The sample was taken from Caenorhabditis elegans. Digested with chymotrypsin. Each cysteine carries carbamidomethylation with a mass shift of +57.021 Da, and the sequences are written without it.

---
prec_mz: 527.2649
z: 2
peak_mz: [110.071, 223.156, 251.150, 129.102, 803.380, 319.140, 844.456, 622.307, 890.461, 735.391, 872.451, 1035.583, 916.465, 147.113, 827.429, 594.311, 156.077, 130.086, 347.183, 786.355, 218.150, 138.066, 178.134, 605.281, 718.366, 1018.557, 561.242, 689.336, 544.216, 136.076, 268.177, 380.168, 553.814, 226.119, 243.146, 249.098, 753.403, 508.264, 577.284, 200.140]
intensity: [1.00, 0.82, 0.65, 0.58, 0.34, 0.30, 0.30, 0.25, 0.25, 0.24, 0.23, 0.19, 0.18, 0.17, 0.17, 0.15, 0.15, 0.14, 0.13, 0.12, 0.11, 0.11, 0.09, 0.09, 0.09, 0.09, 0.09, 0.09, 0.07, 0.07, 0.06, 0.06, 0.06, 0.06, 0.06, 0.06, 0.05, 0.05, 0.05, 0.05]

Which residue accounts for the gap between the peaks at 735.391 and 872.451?
The match is histidine (H): gap 137.060, residue mass 137.059.

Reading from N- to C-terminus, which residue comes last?
Tyrosine, Y.

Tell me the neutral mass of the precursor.
The value is 1052.515 Da, the product of (m/z − 1.00728) and 2.

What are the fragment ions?
y2 = 319.140, y4 = 561.242, y5 = 689.336, y6 = 803.380, y7 = 916.465, b2 = 251.150, b6 = 735.391, b7 = 872.451, y4-NH3 = 544.216, y6-NH3 = 786.355, b3-H2O = 347.183, b6-NH3 = 718.366, a2 = 223.156, a7 = 844.456, internal-NK = 243.146, internal-NQH = 380.168, internal-KNQH = 508.264, imm H = 110.071, imm Y = 136.076

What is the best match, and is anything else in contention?
HLNKNQHY, 0.99